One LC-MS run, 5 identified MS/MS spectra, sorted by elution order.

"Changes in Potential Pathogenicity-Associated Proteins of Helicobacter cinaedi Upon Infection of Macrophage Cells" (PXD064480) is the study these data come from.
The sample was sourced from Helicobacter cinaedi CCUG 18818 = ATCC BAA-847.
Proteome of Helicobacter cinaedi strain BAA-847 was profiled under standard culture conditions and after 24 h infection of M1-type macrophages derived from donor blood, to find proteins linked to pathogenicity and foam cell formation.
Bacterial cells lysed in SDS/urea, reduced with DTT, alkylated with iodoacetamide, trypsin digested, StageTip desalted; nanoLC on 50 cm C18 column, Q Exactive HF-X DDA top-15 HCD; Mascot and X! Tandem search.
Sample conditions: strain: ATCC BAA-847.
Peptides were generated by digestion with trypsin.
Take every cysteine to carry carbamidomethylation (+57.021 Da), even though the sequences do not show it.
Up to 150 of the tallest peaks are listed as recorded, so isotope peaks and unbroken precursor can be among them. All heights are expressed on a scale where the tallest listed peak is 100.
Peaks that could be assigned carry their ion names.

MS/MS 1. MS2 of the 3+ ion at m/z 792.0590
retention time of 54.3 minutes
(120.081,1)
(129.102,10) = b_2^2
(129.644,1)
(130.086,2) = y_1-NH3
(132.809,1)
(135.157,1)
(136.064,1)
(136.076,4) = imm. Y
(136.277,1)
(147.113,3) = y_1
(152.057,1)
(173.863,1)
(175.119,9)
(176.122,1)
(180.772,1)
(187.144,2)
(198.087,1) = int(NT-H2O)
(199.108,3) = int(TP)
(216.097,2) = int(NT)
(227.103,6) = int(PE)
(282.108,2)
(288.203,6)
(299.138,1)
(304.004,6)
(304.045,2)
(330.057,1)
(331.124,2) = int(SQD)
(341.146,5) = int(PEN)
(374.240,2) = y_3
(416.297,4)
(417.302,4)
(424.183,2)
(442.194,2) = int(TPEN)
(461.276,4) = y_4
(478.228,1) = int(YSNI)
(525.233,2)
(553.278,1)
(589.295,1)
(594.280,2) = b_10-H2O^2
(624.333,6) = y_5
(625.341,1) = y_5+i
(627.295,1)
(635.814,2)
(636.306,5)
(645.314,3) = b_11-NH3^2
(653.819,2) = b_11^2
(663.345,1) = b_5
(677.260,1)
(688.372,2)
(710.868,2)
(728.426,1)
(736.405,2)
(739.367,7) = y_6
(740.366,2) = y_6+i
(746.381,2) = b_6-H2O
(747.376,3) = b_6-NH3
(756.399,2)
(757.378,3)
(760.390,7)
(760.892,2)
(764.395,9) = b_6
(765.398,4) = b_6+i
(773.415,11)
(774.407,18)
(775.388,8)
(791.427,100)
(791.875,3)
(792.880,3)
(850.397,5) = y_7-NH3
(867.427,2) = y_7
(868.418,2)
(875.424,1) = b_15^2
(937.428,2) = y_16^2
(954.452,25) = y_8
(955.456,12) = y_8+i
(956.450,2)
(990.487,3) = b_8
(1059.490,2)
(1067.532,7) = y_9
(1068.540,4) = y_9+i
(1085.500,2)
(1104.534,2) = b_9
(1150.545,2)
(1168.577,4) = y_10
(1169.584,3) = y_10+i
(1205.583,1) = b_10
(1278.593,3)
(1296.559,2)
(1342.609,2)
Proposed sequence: KKENYTPENTTISQDYSNIK at M+1 (prob. 0.99)
Modifications: none
Molecular formula: C102H161N27O38
Calculated monoisotopic mass: 2372.1496 Da
Measured neutral mass: 2373.155 Da (M+1 peak)

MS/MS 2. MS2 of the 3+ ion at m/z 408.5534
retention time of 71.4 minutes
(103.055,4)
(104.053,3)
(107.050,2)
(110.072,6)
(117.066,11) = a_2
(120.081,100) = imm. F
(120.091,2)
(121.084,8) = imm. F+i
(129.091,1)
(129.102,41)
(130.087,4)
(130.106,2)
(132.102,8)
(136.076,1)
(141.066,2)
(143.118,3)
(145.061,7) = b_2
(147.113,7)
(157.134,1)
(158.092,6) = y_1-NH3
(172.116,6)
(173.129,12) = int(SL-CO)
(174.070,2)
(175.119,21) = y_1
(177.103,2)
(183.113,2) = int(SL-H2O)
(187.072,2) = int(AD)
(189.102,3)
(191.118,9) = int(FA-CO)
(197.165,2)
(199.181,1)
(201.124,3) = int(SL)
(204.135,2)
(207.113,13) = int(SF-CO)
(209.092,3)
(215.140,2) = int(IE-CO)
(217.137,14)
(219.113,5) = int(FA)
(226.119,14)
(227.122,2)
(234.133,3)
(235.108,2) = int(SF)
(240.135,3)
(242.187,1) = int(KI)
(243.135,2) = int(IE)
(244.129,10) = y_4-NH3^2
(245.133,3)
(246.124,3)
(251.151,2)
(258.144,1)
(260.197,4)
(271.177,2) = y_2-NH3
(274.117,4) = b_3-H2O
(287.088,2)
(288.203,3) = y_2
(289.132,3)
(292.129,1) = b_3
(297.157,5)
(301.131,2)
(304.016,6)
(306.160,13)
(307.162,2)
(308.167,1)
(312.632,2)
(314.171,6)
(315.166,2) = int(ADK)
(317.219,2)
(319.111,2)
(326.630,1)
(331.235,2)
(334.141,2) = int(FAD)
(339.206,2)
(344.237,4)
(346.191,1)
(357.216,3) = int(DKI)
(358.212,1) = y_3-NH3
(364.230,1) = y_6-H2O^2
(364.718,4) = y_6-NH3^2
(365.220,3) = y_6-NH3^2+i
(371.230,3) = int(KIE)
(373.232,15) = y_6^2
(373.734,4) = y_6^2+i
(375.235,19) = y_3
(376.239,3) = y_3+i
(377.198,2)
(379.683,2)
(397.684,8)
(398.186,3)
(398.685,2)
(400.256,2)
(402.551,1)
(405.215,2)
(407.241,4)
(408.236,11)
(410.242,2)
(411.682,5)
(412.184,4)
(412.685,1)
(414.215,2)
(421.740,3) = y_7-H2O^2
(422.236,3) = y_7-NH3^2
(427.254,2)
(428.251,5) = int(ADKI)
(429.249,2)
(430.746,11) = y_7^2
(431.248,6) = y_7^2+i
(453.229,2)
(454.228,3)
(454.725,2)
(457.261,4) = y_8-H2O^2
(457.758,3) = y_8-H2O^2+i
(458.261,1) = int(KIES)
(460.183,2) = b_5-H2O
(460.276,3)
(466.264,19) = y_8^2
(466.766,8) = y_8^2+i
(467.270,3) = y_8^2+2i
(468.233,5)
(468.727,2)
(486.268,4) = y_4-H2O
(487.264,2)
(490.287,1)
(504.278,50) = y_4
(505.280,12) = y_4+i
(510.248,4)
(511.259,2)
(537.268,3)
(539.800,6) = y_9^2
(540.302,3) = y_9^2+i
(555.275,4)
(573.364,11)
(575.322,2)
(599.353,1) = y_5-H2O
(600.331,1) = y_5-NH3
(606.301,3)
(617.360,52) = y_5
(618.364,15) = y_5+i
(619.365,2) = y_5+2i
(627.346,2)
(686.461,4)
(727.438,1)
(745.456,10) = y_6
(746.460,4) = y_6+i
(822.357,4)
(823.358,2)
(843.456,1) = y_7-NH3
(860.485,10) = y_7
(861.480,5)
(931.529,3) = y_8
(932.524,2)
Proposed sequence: GSFADKIESLR at M+1 (prob. 0.99)
Modifications: none
Molecular formula: C53H87N15O18
Calculated monoisotopic mass: 1221.6354 Da
Measured neutral mass: 1222.638 Da (M+1 peak)

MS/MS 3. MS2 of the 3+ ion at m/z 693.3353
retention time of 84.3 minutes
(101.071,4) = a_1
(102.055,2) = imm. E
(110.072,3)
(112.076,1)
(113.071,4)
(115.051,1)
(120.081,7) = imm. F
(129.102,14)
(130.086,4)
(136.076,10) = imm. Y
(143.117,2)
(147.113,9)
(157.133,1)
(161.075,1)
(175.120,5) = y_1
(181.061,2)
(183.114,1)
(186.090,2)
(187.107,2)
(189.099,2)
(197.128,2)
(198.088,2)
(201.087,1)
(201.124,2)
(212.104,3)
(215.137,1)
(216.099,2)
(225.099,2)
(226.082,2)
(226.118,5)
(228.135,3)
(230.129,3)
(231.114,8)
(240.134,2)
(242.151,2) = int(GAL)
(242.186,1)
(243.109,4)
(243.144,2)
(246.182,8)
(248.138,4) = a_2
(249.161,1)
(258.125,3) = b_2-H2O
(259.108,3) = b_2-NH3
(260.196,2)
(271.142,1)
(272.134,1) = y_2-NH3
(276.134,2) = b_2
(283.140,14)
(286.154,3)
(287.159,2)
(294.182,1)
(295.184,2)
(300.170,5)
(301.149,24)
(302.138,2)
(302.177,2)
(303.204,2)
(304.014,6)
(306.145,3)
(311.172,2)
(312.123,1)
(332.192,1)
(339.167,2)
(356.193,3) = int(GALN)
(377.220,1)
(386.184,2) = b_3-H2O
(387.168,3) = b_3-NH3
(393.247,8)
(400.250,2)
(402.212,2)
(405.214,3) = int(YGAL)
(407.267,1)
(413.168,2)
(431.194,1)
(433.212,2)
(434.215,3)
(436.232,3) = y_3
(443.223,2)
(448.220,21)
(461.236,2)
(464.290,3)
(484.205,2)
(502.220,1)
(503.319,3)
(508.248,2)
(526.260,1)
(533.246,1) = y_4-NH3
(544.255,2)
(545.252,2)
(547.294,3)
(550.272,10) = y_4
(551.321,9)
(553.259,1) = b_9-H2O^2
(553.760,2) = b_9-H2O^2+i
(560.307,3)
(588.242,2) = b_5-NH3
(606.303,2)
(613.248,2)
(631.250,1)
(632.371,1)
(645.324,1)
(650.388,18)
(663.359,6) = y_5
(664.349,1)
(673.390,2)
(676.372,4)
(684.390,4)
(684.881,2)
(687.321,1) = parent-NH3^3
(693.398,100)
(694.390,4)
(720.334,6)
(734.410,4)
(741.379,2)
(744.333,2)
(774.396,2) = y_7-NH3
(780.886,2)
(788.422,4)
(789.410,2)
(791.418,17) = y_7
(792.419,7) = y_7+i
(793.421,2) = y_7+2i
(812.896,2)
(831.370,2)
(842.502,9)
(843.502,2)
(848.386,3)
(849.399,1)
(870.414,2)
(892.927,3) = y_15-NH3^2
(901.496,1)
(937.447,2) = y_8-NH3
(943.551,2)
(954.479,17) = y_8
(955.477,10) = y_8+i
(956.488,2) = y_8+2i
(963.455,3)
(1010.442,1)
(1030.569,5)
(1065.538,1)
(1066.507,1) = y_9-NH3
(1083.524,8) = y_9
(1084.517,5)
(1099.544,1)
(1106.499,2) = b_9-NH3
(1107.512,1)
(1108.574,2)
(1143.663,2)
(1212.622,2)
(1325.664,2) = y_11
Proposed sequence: QFQNSFNKEYGALNFNR at M+1 (prob. 0.98)
Modifications: none
Molecular formula: C93H133N27O28
Calculated monoisotopic mass: 2075.9813 Da
Measured neutral mass: 2076.984 Da (M+1 peak)

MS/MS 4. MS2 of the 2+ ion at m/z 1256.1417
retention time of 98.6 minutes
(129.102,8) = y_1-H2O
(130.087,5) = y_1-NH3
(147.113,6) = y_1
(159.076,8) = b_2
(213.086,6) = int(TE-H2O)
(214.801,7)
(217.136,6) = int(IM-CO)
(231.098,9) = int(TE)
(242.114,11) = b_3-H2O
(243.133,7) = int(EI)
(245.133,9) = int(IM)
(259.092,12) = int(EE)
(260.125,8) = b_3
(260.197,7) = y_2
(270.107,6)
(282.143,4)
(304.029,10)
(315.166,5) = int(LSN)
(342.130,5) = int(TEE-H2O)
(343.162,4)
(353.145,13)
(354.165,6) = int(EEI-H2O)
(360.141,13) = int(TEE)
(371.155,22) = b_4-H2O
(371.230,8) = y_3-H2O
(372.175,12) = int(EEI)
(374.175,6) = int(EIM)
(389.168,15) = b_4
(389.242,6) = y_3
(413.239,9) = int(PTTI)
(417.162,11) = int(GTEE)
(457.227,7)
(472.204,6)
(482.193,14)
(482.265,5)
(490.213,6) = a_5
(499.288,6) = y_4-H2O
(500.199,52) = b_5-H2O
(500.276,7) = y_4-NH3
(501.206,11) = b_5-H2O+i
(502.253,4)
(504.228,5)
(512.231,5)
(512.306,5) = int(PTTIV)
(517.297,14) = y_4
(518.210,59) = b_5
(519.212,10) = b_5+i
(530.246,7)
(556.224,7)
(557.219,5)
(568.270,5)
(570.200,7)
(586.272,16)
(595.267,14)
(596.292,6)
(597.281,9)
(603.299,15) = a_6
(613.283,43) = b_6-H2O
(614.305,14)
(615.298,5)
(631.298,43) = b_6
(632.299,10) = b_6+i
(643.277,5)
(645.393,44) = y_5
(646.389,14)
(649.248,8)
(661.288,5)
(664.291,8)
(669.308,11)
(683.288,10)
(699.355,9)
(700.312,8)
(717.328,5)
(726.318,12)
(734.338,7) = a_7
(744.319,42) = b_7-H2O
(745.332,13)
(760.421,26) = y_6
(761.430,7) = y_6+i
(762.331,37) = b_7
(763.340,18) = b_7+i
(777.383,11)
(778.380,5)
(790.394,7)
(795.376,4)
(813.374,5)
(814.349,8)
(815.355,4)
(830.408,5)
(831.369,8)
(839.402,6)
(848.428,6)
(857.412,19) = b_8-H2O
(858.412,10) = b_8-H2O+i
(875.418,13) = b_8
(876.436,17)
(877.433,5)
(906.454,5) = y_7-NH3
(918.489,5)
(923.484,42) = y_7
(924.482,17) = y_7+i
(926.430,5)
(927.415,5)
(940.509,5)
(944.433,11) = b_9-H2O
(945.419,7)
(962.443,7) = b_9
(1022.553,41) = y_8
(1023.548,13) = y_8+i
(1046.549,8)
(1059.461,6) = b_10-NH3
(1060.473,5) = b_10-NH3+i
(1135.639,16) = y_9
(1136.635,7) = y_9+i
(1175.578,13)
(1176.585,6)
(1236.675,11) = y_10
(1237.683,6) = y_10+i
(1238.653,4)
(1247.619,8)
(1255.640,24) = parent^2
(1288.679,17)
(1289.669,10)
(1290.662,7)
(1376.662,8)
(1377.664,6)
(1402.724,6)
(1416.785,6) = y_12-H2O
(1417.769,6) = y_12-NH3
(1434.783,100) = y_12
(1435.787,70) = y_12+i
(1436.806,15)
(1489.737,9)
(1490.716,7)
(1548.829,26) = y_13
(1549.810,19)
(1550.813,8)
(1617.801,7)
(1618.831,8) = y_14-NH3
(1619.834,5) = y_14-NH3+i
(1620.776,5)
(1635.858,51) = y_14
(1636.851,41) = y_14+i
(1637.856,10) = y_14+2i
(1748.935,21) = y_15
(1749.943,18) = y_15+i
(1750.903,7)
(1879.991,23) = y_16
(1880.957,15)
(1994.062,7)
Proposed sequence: TGTEEIMLSNPTTIVYDKQEIK at M+1 (prob. 0.99)
Modifications: none
Molecular formula: C109H180N26O39S
Calculated monoisotopic mass: 2509.2622 Da
Measured neutral mass: 2510.269 Da (M+1 peak)

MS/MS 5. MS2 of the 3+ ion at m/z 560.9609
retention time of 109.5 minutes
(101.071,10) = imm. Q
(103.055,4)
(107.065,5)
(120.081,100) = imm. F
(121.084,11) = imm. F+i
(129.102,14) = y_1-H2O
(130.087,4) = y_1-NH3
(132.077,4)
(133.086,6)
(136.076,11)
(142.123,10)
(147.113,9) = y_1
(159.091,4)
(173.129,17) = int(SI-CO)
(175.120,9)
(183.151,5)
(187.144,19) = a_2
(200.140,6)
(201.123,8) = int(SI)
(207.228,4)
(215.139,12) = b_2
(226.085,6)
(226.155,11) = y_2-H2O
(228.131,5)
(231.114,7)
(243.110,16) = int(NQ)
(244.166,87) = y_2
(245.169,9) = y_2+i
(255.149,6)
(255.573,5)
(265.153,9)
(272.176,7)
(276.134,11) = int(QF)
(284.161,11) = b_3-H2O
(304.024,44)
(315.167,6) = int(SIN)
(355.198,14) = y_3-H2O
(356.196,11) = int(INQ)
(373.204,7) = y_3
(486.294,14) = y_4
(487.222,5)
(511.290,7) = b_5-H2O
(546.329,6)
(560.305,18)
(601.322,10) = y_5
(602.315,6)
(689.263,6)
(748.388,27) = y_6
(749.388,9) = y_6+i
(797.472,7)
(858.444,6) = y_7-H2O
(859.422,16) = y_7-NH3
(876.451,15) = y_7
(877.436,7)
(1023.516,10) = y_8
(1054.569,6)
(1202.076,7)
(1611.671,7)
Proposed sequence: ITSINQFQFDIEPK at M+1 (prob. 0.99)
Modifications: none
Molecular formula: C77H118N18O24
Calculated monoisotopic mass: 1678.8566 Da
Measured neutral mass: 1679.861 Da (M+1 peak)